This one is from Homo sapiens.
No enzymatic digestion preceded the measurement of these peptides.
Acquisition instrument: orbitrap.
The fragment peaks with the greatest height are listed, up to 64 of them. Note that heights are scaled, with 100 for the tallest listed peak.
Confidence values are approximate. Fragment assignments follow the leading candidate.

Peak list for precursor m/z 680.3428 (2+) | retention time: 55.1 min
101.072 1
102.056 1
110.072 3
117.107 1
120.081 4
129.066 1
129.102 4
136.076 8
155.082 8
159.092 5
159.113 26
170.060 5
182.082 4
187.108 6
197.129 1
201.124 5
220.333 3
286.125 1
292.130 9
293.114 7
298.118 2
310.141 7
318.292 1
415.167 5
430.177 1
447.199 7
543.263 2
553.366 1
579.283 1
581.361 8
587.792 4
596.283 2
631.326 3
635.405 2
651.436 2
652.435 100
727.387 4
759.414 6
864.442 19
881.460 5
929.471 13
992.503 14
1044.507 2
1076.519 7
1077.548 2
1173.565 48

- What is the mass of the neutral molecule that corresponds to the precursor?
  Mass (neutral) 1358.671 Da, computed as (m/z − 1.00728) × 2.

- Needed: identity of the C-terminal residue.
  Tyrosine (Y).

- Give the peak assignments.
  101.07 [Imm-Q] | 102.06 [Imm-E] | 110.07 [Imm-H] | 136.08 [Imm-Y] | 159.11 [a2] | 182.08 [y1] | 187.11 [b2] | 286.13 [int. PGM] | 292.13 [y2-18] | 293.11 [y2-17] | 310.14 [y2] | 415.17 [int. PGME] | 430.18 [y3-17] | 447.20 [y3] | 543.26 [y4-17] | 631.33 [y5] | 759.41 [y6] | 1076.52 [y9] | 1173.57 [y10]

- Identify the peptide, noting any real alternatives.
  SVPGMEKALHQY [almost certain, 99%]

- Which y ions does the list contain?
  y1, y2, y3, y5, y6, y9 and y10.

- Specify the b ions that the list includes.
  b2.